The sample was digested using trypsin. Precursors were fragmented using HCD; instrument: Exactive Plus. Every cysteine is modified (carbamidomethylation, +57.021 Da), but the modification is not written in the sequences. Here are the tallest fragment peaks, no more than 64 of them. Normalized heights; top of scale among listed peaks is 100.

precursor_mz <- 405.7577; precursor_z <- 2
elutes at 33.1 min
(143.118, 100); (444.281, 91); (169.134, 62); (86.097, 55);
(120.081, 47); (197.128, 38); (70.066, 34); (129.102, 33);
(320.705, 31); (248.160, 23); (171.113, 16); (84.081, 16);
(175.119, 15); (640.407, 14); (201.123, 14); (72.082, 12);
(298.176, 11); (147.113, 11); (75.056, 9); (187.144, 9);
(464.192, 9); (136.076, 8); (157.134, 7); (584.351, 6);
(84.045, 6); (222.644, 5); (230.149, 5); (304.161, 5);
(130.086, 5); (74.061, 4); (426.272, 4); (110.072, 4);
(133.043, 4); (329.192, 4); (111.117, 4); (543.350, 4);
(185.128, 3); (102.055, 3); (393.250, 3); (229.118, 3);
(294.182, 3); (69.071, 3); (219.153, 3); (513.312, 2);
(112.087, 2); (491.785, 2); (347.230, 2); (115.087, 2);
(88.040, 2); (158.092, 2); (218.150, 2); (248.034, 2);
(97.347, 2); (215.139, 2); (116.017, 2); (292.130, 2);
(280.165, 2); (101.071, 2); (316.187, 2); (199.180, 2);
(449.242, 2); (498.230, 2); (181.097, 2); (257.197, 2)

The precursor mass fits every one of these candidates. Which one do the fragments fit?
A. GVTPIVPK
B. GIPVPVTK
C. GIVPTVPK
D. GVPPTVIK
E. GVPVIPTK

GIPVPVTK (B).

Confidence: 99%
Assigned peaks:
  70.066 P immonium
  72.082 V immonium
  74.061 T immonium
  84.081 K-NH3 immonium
  86.097 L/I immonium
  129.102 y1-H2O
  130.086 y1-NH3
  143.118 a2
  147.113 y1
  169.134 internal-PV-CO
  171.113 b2
  197.128 internal-PV
  201.123 internal-VT
  222.644 y4++
  230.149 y2-H2O
  248.160 y2
  280.165 internal-PVT-H2O
  294.182 internal-PVP
  298.176 internal-PVT
  320.705 y6++
  347.230 y3
  393.250 internal-PVPV
  426.272 y4-H2O
  444.281 y4
  543.350 y5
  640.407 y6